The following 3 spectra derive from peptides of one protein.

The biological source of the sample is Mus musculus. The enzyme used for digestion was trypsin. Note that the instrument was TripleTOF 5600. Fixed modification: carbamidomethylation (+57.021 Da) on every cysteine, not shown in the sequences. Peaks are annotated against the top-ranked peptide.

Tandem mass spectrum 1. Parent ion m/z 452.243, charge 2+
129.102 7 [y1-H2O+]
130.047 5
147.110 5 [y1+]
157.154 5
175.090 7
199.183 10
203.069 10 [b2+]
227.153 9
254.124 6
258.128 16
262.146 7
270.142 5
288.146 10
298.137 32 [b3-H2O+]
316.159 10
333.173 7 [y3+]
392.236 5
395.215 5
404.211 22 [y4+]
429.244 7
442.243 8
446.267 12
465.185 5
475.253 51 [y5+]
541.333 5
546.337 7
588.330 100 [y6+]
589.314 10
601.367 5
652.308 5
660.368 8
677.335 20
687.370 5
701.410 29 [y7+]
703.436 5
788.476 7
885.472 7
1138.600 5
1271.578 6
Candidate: DSILAAADK
Confidence: 99%

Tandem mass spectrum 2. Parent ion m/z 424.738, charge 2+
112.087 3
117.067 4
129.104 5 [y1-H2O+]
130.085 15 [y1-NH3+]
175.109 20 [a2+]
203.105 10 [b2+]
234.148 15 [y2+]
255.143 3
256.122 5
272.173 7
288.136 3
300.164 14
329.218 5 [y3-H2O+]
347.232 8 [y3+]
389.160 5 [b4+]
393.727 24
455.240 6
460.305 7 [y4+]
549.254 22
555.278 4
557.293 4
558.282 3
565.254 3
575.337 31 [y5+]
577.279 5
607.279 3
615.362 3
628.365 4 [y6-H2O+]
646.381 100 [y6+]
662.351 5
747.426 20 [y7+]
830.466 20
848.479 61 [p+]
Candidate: TTADILSK
Confidence: 99%

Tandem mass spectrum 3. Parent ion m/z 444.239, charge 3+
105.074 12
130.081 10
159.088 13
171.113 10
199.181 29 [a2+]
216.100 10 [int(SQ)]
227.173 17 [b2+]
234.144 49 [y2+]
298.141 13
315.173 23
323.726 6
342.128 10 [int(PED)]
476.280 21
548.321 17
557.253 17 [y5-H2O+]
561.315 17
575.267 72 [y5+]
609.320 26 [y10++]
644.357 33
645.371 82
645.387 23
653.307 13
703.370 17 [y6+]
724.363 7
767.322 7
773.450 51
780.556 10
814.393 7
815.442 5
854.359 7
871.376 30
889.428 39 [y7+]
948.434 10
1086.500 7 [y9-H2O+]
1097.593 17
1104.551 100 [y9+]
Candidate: ILSQWKPEDSK
Confidence: 99%

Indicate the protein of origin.
Kynurenine/alpha-aminoadipate aminotransferase, mitochondrial (Aadat, Q9WVM8).

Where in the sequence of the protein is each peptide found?
TTADILSK (21-28), ILSQWKPEDSK (174-184), DSILAAADK (331-339).

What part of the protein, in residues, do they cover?
Out of 425 residues, 28; that is 7%.